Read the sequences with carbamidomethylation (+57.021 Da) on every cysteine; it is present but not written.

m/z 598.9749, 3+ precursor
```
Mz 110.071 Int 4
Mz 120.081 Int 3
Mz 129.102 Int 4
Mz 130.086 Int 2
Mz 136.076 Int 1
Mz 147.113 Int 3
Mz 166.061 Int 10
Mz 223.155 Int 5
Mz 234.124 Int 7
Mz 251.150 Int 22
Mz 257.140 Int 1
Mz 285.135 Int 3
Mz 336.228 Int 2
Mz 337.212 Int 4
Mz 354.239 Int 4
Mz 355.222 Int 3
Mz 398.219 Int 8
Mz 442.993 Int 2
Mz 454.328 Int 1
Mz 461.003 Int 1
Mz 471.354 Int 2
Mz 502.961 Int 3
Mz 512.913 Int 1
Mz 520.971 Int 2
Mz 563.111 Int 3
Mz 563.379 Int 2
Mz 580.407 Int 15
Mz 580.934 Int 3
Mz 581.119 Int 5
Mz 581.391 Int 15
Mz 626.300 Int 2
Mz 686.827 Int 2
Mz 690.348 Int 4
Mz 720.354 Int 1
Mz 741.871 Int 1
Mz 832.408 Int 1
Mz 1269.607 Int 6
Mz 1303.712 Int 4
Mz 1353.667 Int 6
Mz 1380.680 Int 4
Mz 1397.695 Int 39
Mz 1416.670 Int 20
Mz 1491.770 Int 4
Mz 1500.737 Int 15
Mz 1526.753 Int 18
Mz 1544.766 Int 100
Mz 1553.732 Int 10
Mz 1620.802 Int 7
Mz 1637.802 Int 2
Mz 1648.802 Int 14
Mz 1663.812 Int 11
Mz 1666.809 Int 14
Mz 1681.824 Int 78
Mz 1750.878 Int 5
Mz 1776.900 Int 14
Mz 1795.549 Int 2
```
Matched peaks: nothing assigned
Call: none found
Precursor neutral mass: 1793.903 Da

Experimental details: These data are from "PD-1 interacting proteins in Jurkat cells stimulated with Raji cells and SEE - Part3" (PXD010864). Sample species: Homo sapiens. Sample conditions: strain: Jurkat T cells with Raji B cells; material: cell lysate; extract: Strep-Tactin affinity purification of PD-1 complexes. Cleaved with trypsin. The data come from Orbitrap Fusion Lumos. Note that fragments of known charge are reported as if singly charged.